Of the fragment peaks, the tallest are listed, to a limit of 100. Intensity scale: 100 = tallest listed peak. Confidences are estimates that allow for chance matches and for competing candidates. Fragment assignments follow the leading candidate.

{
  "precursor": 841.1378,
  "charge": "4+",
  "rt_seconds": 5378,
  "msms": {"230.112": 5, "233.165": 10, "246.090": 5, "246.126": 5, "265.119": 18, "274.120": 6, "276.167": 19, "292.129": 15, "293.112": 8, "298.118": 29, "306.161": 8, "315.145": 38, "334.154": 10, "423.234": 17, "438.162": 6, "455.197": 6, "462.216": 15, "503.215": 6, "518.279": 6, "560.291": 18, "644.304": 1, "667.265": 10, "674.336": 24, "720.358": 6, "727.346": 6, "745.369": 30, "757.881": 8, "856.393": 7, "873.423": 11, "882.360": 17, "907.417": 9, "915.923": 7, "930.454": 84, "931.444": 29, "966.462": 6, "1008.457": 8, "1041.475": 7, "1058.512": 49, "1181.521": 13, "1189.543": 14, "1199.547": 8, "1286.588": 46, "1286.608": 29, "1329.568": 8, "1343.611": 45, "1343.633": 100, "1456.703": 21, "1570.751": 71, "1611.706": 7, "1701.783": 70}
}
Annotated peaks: 276.17 = y2+ +TR, 423.23 = y3+ +F, 560.29 = y4+ +H, 674.34 = y5+ +N, 745.37 = y6+ +A, 873.42 = y7+ +Q, 930.45 = y8+ +G, 1058.51 = y9+ +Q, 1189.54 = y10+ +M, 1286.61 = y11+ +P, 1343.63 = y12+ +G, 1456.70 = y13+ +L, 1570.75 = y15+ +GG, 1701.78 = y16+ +M, 1008.46 = y18++ +WQ, 727.35 = y25++++, 293.11 = b2+ +EY, 1199.55 = b9+, 856.39 = y7-NH3+, 1041.48 = y9-NH3+, 720.36 = y13-NH3++, 438.16 = b3-H2O+, 667.27 = b5-H2O+, 882.36 = b7-H2O+, 1181.52 = b9-H2O+, 1329.57 = b10-NH3+, 265.12 = a2+, 230.11 = internal-QT, 246.09 = internal-MGG, 274.12 = internal-SW, 292.13 = internal-YQ, 306.16 = internal-FW-CO, 315.15 = internal-WQ, 334.15 = internal-FW
Ranked matches:
1. EYYQTQSWLFWQMGGLGPMQGQANHFTR, 0.99
Molecular formula: C153H213N41O42S2; Calculated monoisotopic mass: 3360.5233 Da; Precursor mass error: -0.4 ppm; Explained intensity: 76%; Protein's organism: Sordaria macrospora; Order not fixed by the main ion series: E1-Y2, Q4-L9, W11-Q12, T27-R28

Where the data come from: Sample source (organism): Sordaria macrospora. The sample: strain: R19027 (wild type); genotype: wild type; genome: PRJNA391581; material: mycelium; time: 7 days; medium: BMM liquid medium; method: trypsin digestion, pH 8. The digest was prepared with trypsin.